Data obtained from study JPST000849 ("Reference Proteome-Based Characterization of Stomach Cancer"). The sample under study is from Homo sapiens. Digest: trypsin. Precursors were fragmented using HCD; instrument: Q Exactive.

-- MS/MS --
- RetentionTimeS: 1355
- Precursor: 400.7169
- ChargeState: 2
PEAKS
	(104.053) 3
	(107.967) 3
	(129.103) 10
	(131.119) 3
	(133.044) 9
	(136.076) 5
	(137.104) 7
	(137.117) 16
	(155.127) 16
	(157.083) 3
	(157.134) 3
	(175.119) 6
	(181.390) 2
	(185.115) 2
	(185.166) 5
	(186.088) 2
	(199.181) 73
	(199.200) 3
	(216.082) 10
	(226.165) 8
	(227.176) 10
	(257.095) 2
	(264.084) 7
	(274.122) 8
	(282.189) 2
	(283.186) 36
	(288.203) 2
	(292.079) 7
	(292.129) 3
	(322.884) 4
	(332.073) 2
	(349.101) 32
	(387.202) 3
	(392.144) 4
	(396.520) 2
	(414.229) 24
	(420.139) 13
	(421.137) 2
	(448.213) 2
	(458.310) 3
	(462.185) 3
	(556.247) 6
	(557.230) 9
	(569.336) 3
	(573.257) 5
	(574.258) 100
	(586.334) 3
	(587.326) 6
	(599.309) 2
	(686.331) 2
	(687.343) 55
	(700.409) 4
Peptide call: IIC[+57.0215]MGAK[+8.0142] - 0.99
Mods: carbamidomethylation on C3 and a heavy SILAC label on K7 | Theoretical neutral mass: 799.4176 Da | Error: +2.1 ppm | Explained intensity: 77% | Cleavages seen: 6 of 6 | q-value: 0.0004 | Protein's organism: Homo sapiens | Measured neutral mass: 799.419 Da | Residues whose order the peaks leave open: none
Labelled peaks: 155.127 y1+ +K[+8.0142]; 226.165 y2+ +A; 283.186 y3+ +G; 414.229 y4+ +M; 574.258 y5+ +C[+57.0215]; 687.343 y6+ +I; 227.176 b2+ +II; 137.117 y1-H2O+; 557.230 y5-NH3+; 199.181 a2+; 264.084 internal C[+57.0215]M-CO; 274.122 internal IC[+57.0215]; 292.079 internal C[+57.0215]M; 349.101 internal C[+57.0215]MG; 420.139 internal C[+57.0215]MGA; 462.185 internal IC[+57.0215]MG; 104.053 imm(M); 133.044 imm(C(cam))